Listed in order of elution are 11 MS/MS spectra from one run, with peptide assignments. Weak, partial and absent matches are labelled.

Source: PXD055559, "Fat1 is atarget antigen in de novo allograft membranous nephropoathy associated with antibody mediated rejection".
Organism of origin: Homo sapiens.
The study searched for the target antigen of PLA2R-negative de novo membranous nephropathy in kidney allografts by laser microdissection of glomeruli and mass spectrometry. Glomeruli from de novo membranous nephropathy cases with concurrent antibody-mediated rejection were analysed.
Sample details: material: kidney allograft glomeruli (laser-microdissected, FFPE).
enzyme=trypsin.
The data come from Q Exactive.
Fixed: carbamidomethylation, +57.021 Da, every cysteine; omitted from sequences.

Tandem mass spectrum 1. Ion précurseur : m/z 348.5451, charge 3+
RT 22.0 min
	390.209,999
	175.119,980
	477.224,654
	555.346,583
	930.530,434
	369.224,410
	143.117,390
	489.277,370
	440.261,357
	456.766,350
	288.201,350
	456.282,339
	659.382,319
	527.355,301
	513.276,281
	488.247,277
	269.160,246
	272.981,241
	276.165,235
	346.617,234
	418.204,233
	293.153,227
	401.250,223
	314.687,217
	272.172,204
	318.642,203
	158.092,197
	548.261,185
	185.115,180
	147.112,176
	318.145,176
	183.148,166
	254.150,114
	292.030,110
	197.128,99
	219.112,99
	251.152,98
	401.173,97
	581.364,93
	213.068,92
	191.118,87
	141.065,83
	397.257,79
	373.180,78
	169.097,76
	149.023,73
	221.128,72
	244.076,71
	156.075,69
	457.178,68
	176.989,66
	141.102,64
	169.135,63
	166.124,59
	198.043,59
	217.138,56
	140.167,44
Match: IEK[Methyl]AVVSQR 0.90
Bond coverage: 7 of 8; Species: Homo sapiens
Marked peaks: y(1) 175.119 | y(3) 390.209 | y(4) 489.277 | y(6) 659.382 | y(7)²⁺ 401.250 | y(8) 930.530 | b(4) 456.282 | b(5) 555.346 | y(1)-NH3 158.092 | y(3)-NH3 373.180 | y(8)-H2O²⁺ 456.766 | a(5) 527.355

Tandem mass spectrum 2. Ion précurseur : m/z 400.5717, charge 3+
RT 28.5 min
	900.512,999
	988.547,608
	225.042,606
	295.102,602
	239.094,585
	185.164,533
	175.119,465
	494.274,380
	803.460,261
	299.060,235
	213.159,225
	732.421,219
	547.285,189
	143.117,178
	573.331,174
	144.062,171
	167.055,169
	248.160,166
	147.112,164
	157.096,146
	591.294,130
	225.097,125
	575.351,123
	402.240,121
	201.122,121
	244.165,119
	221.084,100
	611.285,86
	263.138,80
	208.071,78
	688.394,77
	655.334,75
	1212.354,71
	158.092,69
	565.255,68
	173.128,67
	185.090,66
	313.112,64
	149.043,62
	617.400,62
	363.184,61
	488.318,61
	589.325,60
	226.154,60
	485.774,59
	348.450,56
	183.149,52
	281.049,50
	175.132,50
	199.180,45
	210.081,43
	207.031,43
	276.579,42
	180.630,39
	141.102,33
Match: VLSPADK[Dimethyl]TNVK 0.85
Bond coverage: 6 of 10; Species: Homo sapiens
Marked peaks: y(1) 147.112 | y(5) 617.400 | y(6) 732.421 | y(7) 803.460 | y(8) 900.512 | y(9)²⁺ 494.274 | b(2) 213.159 | a(2) 185.164 | internal PADK[Dimethyl]TN 655.334

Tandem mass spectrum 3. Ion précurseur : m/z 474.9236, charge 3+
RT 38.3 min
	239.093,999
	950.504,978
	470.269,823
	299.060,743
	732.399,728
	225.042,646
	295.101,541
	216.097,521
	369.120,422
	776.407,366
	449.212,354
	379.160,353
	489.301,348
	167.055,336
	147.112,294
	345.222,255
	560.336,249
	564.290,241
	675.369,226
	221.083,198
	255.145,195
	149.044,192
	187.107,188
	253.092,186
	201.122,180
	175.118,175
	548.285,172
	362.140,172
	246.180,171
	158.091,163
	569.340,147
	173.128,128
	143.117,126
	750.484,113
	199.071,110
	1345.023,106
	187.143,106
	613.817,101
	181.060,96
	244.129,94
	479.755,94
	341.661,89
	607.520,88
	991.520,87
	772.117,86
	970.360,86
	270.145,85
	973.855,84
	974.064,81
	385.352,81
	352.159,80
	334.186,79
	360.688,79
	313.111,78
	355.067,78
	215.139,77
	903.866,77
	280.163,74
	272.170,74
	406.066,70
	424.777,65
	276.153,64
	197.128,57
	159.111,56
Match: VPVHDVTDASK[Formyl]VK 0.85; alternatively VPVHDVTDAS[Formyl]KVK 0.05
The peaks do not settle the modification site.
Bond coverage: 9 of 12; Species: Homo sapiens
Marked peaks (top candidate): y(1) 147.112 | y(2) 246.180 | y(4) 489.301 | y(5) 560.336 | y(6) 675.369 | y(7) 776.407 | y(10)²⁺ 564.290 | y(11)²⁺ 613.817 | b(2) 197.128 | b(5) 548.285

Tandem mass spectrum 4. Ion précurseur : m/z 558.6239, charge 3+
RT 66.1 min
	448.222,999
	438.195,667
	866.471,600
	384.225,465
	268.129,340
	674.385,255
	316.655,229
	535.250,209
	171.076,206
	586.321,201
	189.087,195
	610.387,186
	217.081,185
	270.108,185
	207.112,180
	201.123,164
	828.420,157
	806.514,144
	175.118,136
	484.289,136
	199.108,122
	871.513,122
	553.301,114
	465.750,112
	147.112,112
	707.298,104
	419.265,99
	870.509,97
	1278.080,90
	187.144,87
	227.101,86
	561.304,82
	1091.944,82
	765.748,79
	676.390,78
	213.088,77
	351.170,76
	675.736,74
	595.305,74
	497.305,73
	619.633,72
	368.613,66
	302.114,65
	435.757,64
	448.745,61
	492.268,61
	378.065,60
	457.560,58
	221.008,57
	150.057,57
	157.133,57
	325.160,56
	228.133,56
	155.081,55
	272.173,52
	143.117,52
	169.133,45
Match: GDP[Oxidation]GPP[Oxidation]GPPPVILPGM[Oxidation]K 0.30; alternatively GDP[Oxidation]GPP[Oxidation]GPPPVILP[Oxidation]GMK 0.20; alternatively GDPGPP[Oxidation]GP[Oxidation]PPVILPGM[Oxidation]K 0.05; alternatively GDPGP[Oxidation]P[Oxidation]GPPPVILPGM[Oxidation]K 0.05
The peaks do not settle the modification site.
Marked peaks (top candidate): y(1) 147.112 | y(3) 351.170 | y(4) 448.222 | y(5) 561.304 | y(6) 674.385 | y(8) 870.509 | y(8)²⁺ 435.757 | y(9)²⁺ 484.289 | b(8) 707.298 | y(4)-CH4SO 384.225 | y(5)-CH4SO 497.305 | y(6)-CH4SO 610.387 | y(8)-CH4SO 806.514 | internal P[Oxidation]GP 268.129 | internal PGM[Oxidation] 302.114 | internal P[Oxidation]GPP[Oxidation]G 438.195 | internal P[Oxidation]GPP[Oxidation]GP 535.250

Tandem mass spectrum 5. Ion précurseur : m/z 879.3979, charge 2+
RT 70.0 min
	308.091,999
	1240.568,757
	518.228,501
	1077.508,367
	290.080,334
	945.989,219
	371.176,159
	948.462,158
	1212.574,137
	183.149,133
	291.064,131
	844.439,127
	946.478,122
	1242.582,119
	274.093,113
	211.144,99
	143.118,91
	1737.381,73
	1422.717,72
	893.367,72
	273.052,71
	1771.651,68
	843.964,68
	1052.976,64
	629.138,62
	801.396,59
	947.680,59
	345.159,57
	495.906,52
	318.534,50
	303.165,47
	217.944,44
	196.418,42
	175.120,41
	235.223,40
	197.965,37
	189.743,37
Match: AICQEGK[Methyl]FEYPICE 0.30; alternatively AICQE[Methyl]GKFEYPICE 0.05
The peaks do not settle the modification site.
Marked peaks (top candidate): y(2) 308.091 | y(4) 518.228 | b(3) 345.159 | b(7) 801.396 | b(8) 948.462 | b(9) 1077.508 | b(10) 1240.568 | y(2)-H2O 290.080 | a(10) 1212.574 | internal PI-CO 183.149 | internal PI 211.144 | internal PIC 371.176

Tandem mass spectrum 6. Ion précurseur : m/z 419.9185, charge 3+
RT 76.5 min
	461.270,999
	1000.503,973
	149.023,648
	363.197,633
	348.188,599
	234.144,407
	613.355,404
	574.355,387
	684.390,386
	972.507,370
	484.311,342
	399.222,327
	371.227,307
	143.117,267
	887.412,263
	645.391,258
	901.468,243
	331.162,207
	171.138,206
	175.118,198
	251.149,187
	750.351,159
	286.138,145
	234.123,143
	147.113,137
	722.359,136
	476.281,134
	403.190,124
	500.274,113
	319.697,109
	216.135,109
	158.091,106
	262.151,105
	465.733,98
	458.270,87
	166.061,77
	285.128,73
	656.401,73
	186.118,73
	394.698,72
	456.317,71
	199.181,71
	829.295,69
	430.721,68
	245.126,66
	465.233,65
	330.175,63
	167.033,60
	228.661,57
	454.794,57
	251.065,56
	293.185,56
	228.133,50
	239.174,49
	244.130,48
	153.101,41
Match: LK[Methyl]DLEALLNSK 0.85
Bond coverage: 8 of 10; Species: Homo sapiens
Marked peaks: y(1) 147.113 | y(2) 234.144 | y(3) 348.188 | y(4) 461.270 | y(5) 574.355 | y(6) 645.391 | b(3) 371.227 | b(3)²⁺ 186.118 | b(4) 484.311 | b(5) 613.355 | b(6) 684.390 | y(2)-H2O 216.135 | y(3)-H2O 330.175 | y(3)-NH3 331.162 | b(2)-NH3 239.174 | a(4) 456.317 | internal LN 228.133

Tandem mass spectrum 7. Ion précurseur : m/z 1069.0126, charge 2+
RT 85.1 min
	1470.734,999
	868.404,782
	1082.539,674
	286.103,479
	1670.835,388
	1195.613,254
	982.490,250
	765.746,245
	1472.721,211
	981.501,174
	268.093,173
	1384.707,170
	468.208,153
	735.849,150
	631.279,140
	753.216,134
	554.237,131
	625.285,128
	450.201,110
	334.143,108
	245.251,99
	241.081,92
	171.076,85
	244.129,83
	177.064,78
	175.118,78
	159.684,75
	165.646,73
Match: DSTYSLSSTLTLSK[Formyl]ADYEK 0.40
Marked peaks: y(4) 554.237 | y(5) 625.285 | y(7) 868.404 | y(8) 981.501 | y(9) 1082.539 | y(10) 1195.613 | y(13) 1470.734 | y(15) 1670.835 | b(3)-H2O 286.103 | internal SK[Formyl] 244.129

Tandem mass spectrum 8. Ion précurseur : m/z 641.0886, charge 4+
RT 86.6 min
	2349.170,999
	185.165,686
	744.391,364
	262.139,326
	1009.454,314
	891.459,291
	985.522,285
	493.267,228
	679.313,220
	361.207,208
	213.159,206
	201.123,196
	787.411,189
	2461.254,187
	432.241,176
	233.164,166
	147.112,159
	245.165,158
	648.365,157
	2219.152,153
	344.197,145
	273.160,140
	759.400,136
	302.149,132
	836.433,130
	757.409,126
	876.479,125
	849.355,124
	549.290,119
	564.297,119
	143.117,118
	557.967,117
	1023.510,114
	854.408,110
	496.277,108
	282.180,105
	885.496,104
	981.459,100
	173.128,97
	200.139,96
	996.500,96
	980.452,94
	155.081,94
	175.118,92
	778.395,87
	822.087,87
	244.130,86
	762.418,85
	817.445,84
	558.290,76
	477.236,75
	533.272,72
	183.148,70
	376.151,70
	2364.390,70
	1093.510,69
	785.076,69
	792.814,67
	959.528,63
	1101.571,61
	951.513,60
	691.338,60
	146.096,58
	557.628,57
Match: VLMEK[Methyl]EFPGFLENQKDPLAVDK 0.70; alternatively VLMEKE[Methyl]FPGFLENQKDPLAVDK 0.15
The peaks do not settle the modification site.
Species: Homo sapiens
Marked peaks (top candidate): y(1) 147.112 | y(2) 262.139 | y(3) 361.207 | y(4) 432.241 | y(7) 757.409 | y(8) 885.496 | y(10)²⁺ 564.297 | y(14)²⁺ 787.411 | y(15)³⁺ 557.628 | y(20) 2349.170 | b(2) 213.159 | b(3) 344.197 | b(6) 744.391 | b(7) 891.459 | y(2)-H2O 244.130 | a(2) 185.165 | internal PG 155.081 | internal PLA 282.180 | internal FPG 302.149 | internal PLAVD 496.277

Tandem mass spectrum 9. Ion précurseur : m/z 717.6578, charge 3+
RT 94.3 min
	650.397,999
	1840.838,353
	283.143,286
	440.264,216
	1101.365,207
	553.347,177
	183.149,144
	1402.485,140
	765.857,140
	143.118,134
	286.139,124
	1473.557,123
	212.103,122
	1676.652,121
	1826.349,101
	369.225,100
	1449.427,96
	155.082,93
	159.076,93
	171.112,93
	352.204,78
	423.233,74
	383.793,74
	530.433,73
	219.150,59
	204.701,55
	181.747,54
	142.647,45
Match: YFSYDCGADFPGVPLAPPR with a sodium ion in place of a proton (+21.982 Da) (unlocalised) 0.40
Marked peaks: y(3) 369.225 | y(4) 440.264 | y(5) 553.347 | y(6) 650.397 | y(17) 1840.838 | b(9) 1101.365 | y(3)-NH3 352.204 | y(4)-NH3 423.233 | a(2) 283.143 | internal PG 155.082

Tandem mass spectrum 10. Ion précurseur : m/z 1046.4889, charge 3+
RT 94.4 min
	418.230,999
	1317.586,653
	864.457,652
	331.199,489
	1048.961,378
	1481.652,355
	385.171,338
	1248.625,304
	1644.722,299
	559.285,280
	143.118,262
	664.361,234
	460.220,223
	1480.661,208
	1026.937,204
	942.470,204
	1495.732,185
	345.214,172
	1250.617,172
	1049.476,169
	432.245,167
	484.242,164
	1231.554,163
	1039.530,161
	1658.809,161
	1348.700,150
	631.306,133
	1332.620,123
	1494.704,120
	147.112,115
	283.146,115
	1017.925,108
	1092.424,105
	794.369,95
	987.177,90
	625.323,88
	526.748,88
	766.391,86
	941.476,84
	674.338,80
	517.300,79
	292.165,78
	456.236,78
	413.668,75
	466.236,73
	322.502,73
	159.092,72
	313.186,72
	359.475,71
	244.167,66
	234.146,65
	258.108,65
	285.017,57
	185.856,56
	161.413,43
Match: no confident match

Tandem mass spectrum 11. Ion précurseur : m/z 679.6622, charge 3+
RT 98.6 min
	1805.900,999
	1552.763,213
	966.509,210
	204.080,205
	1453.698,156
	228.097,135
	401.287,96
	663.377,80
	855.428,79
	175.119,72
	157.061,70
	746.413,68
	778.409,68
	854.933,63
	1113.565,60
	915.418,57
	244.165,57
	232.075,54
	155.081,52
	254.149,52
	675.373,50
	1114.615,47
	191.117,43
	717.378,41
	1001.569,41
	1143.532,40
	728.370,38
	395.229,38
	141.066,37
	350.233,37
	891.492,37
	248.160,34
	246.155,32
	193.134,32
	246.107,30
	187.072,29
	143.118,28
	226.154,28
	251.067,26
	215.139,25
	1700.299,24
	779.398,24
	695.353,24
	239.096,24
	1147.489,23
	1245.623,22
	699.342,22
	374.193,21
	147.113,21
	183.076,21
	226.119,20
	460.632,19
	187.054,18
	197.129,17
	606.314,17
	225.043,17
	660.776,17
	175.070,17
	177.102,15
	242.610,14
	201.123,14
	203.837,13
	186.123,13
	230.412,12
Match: CAPGVVGPAEADIDFDIIR with a sodium ion in place of a proton (+21.982 Da) (unlocalised) 0.90
Species: Homo sapiens
Marked peaks: y(1) 175.119 | y(3) 401.287 | y(5) 663.377 | y(6) 778.409 | y(7) 891.492 | y(13) 1453.698 | y(14) 1552.763 | y(16)²⁺ 854.933 | y(17) 1805.900 | b(2) 232.075 | a(2) 204.080 | internal PG 155.081 | internal AD 187.072 | internal APG 226.119 | internal PGV 254.149 | y(16)²⁺+i 855.428